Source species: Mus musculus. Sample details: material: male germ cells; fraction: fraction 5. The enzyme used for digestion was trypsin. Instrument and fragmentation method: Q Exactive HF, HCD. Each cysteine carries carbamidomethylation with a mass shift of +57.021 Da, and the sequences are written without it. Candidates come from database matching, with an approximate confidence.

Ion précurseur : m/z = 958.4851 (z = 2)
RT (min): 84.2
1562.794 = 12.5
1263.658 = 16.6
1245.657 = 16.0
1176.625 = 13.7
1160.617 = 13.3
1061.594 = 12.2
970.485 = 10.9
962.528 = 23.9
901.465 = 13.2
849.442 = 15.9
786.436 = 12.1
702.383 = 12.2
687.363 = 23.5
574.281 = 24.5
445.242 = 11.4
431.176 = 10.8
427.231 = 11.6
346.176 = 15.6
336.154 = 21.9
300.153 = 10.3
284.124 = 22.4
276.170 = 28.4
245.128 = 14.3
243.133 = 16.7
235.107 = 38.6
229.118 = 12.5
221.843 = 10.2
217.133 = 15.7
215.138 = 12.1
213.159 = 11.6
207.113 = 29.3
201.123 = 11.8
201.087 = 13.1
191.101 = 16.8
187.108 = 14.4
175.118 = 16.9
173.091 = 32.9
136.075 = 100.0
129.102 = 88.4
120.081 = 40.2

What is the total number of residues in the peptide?
Its length is 17 residues.

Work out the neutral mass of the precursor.
Neutral mass: 1914.956 Da; formula: (m/z − 1.00728) × 2.

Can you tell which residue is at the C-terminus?
T = threonine.

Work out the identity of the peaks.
{"y2+": 191.10, "b2+": 276.17, "b7+": 849.44, "b8+": 962.53, "b9+": 1061.59, "b10+": 1176.63, "b11+": 1263.66, "b14+": 1562.79, "y2-H2O+": 173.09, "y3-H2O+": 336.15, "b6-H2O+": 702.38, "b11-H2O+": 1245.66, "int SV": 187.11, "int EA": 201.09, "int TV": 201.12, "int AY-CO": 207.11, "int IV": 213.16, "int EI-CO": 215.14, "int PF-CO": 217.13, "int VE": 229.12, "int AY": 235.11, "int EI": 243.13, "int PF": 245.13, "int VEA": 300.15, "int PFT": 346.18, "int DSVE": 431.18, "int PFTV": 445.24, "int PFTVE": 574.28, "int PFTVEI": 687.36, "imm F": 120.08, "imm Y": 136.08}

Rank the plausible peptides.
FKPFTVEIVDSVEAYAT (0.99)

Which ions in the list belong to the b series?
b2, b7, b8, b9, b10, b11 and b14.